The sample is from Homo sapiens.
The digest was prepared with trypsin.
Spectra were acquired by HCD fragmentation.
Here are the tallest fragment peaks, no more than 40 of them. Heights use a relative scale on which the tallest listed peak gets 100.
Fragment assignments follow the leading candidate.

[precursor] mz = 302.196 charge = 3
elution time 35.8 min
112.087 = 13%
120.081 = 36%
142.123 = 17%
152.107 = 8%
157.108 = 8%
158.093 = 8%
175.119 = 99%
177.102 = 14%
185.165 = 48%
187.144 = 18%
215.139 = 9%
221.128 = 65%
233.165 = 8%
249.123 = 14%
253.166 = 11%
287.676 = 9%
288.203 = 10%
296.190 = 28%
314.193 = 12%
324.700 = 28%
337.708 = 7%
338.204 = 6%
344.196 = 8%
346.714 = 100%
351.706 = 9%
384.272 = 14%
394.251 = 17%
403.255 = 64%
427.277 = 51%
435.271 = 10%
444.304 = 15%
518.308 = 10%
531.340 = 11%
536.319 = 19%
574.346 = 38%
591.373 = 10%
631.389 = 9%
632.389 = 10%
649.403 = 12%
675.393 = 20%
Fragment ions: 175.12 (y1); 444.30 (y3); 591.37 (y4); 296.19 (y4^2+); 346.71 (y5^2+); 403.26 (y6^2+); 157.11 (y1-H2O); 158.09 (y1-NH3); 314.19 (y2-NH3); 427.28 (y3-NH3); 574.35 (y4-NH3); 287.68 (y4-NH3^2+); 675.39 (y5-NH3); 337.71 (y5-H2O^2+); 338.20 (y5-NH3^2+); 394.25 (y6-H2O^2+); 185.17 (a2); 187.14 (internal LT-CO); 215.14 (internal LT); 221.13 (internal TF-CO); 249.12 (internal TF); 518.31 (internal TFLR); 112.09 (immonium R-NH3); 120.08 (immonium F)
Peptide: VLTFLRR
Conf.: 99%
Alternatives: none found
Mods: none; Formula: C42H73N13O9; Calculated mass: 903.5654 Da; Bond coverage: 5 of 6; Protein match: Heat shock protein 105 kDa (HSPH1, Q92598); Location: 431-437; Precursor neutral mass: 903.566 Da